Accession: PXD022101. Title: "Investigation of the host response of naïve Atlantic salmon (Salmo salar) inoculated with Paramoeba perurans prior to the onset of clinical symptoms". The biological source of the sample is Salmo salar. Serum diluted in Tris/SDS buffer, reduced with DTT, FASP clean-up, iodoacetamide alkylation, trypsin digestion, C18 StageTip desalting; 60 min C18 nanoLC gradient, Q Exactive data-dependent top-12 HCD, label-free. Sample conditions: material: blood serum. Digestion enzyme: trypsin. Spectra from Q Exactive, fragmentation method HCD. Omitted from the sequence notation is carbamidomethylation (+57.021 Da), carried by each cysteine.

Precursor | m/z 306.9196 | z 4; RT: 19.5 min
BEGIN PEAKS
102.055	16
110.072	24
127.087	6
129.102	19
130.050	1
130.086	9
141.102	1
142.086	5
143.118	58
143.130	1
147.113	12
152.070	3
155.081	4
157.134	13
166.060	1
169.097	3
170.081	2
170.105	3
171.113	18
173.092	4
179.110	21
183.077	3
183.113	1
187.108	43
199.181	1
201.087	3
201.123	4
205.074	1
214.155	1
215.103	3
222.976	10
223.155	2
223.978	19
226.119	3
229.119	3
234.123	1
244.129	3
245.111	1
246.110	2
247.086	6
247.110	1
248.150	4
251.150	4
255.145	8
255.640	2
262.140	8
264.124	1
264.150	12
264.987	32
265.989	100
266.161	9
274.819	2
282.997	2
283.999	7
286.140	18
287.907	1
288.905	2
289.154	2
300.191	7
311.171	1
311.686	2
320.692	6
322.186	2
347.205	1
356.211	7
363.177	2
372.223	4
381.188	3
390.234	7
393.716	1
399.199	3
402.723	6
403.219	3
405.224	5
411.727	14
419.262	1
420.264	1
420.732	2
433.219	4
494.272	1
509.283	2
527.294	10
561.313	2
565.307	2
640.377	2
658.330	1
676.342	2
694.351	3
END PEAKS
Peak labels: 143.118 -> a(2) | 187.108 -> y(3)-NH3++ | 110.072 -> H immonium | 129.102 -> y(1)-H2O | 286.140 -> b(3) | 171.113 -> b(2) | 102.055 -> E immonium | 411.727 -> y(7)-H2O++ | 147.113 -> y(1) | 264.150 -> y(4)++ | 527.294 -> y(4) | 266.161 -> int HK | 130.086 -> y(1)-NH3 | 255.145 -> y(4)-H2O++ | 262.140 -> y(2) | 390.234 -> y(3) | 356.211 -> y(6)++ | 320.692 -> y(5)++ | 201.123 -> int ID-CO | 251.150 -> int LH | 173.092 -> int EA-CO | 372.223 -> y(3)-H2O | 244.129 -> y(2)-H2O | 229.119 -> int ID | 201.087 -> int EA | 215.103 -> int DV | 381.188 -> int HKD | 183.077 -> int EA-H2O | 640.377 -> y(5) | 420.732 -> y(7)++ | 509.283 -> y(4)-H2O | 255.640 -> y(4)-NH3++ | 322.186 -> int ALH | 311.686 -> y(5)-H2O++ | 223.155 -> int LH-CO | 494.272 -> int LHKD | 245.111 -> y(2)-NH3 | 347.205 -> y(6)-H2O++
Candidate: GIDVEALHKDK, 0.99
Share of listed intensity explained: 53%
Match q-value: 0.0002
Source protein: Complement C3 isoform X1 (LOC106564830, A0A1S3L7F1)
Protein positions: 383-393
Taxon: Salmo salar
Measured neutral mass: 1223.649 Da